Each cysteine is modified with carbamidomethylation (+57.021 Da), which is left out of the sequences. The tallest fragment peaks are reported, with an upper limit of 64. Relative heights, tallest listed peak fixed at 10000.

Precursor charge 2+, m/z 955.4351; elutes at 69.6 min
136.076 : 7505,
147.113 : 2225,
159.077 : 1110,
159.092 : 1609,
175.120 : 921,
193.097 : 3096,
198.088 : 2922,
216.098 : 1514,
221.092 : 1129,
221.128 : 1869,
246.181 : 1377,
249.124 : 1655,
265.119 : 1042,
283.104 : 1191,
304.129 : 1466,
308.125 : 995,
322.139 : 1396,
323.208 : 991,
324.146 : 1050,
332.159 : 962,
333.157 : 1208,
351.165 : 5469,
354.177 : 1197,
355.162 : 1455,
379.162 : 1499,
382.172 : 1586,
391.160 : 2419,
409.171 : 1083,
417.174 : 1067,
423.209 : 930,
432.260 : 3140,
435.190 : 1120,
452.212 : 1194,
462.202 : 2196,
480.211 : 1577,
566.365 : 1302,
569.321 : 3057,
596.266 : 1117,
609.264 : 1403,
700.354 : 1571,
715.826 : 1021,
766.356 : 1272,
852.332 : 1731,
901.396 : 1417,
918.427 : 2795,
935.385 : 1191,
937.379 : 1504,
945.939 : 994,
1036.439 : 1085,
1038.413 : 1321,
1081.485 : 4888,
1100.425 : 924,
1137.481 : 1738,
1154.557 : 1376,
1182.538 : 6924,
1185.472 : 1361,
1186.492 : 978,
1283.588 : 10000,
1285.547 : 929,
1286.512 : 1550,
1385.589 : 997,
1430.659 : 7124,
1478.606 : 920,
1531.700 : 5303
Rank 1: ASGYTFTTYW[Dioxidation]MHWVK (0.85); else something else (0.15)
Calculated mass: 1908.8505 Da; Bond coverage: 13 of 14; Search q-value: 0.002; Protein: ScFv 6H8 protein (scFv 6H8, Q7TQM2); Protein positions: 24-38; Precursor neutral mass: 1908.856 Da
Labelled peaks:
136.076 imm Y
147.113 y1
159.077 b2
159.092 imm W
193.097 internal GY-CO
198.088 b3-H2O
216.098 b3
221.092 internal GY
221.128 internal TF-CO
246.181 y2
249.124 internal TF
265.119 internal YT
304.129 internal GYT-H2O
308.125 internal SGY
322.139 internal GYT
324.146 internal HW
351.165 a4
379.162 b4
409.171 internal SGYT
432.260 y3
452.212 a5
462.202 b5-H2O
480.211 b5
569.321 y4
609.264 b6-H2O
700.354 y5
715.826 y10^2+
766.356 y11^2+
901.396 y6-NH3
918.427 y6
1081.485 y7
1182.538 y8
1283.588 y9
1430.659 y10
1478.606 b12
1531.700 y11

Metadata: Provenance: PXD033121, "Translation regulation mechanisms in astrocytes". Source species: Mus musculus. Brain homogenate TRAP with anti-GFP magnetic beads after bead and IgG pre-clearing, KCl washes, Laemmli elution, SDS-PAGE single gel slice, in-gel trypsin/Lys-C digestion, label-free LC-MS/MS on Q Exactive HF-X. Protease for the digest: trypsin. Note that fragmentation was by HCD.